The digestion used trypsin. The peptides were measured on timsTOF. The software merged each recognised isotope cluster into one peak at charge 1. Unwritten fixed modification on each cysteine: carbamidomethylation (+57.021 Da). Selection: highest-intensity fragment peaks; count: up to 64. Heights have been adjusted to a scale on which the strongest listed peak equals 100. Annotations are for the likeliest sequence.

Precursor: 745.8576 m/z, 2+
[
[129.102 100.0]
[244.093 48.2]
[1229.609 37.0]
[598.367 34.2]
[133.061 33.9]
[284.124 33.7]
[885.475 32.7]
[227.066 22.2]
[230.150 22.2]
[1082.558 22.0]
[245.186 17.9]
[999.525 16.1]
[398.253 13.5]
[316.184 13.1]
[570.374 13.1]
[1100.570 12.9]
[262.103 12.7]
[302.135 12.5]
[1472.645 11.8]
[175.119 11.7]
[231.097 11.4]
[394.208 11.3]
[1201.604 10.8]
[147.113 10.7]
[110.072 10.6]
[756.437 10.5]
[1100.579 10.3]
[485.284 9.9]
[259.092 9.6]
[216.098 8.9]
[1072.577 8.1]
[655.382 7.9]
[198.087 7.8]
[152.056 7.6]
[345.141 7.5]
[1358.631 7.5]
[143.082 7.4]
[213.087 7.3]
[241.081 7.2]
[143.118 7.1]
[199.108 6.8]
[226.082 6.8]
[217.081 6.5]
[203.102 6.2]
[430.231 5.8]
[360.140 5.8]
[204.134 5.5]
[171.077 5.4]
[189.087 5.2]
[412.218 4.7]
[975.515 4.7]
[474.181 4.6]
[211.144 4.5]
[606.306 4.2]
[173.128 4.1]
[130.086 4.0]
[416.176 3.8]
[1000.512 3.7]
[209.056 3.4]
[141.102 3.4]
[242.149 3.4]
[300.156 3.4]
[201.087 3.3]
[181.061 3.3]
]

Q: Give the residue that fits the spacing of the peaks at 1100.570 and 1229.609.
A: Gap of 129.039 observed, consistent with residue mass 129.043 for glutamate (E).

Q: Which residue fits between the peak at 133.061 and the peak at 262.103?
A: With a residue mass of 129.043, glutamate (E) matches the gap of 129.042.

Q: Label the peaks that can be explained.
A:
133.061,y1+ +N
262.103,y2+ +E
398.253,b3+ +RLQ
485.284,b4+ +S
598.367,b5+ +I
655.382,b6+ +G
756.437,b7+ +T
885.475,b8+ +E
999.525,b9+ +N
1100.570,b10+ +T
1229.609,b11+ +E
244.093,y2-H2O+
474.181,y4-H2O+
1082.558,b10-H2O+
606.306,b11-H2O++
570.374,a5+
1072.577,a10+
345.141,int. TEN
360.140,int. TEE

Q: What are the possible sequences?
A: RLQSIGTENTEEN
P(correct): 99%

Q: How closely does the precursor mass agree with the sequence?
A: The error is -0.1 ppm relative to the theoretical m/z of 745.8577.

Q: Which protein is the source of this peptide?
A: Fructose-bisphosphate aldolase A (Aldoa, P05064), residues 43 to 55 (not unique: other genes encoding it, 2).

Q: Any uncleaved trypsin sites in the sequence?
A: The sequence shows 1: after R1.

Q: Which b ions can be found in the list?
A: b3, b4, b5, b6, b7, b8, b9, b10 and b11.